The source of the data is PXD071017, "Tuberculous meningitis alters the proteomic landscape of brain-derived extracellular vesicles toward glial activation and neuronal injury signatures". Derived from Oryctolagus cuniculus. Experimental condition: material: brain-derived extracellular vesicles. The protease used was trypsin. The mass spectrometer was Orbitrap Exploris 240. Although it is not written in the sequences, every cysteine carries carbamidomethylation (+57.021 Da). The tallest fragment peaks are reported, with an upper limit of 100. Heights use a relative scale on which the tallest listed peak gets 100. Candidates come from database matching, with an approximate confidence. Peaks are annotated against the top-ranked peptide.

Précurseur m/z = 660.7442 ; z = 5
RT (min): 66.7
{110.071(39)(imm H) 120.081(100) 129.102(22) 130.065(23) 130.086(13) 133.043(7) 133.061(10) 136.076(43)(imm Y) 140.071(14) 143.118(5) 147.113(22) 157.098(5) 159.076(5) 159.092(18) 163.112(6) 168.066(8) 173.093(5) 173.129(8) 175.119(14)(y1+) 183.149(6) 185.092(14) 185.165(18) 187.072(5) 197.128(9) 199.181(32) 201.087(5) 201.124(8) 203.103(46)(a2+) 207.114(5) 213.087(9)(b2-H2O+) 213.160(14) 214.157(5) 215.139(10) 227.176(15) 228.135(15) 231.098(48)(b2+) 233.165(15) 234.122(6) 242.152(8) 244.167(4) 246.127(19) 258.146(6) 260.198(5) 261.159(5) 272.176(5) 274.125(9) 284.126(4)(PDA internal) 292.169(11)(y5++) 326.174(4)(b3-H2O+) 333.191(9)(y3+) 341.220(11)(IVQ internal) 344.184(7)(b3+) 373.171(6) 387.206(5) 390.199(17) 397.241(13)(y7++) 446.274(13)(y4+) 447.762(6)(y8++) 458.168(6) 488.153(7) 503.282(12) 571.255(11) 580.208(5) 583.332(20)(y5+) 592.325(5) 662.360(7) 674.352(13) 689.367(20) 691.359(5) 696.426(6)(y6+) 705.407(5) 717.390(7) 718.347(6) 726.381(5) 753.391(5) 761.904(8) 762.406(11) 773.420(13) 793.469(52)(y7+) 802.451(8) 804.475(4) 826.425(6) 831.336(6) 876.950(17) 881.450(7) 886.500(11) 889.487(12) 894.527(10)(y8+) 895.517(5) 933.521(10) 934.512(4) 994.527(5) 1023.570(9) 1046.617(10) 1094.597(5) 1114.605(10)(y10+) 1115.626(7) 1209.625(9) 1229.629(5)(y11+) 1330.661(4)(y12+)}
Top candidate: TEIVQLLLQHMAHPDAATTN[Deamidated]GYTPLHISAR [very likely]
Molecular formula: C145H231N41O45S; Calculated mass: 3298.6768 Da; Explained intensity: 32%; Bonds covered: 12 of 29; Observed mass: 3298.685 Da; Stretches of unproven order: T1-E2, V4-T18, G21-Y22, S28-A29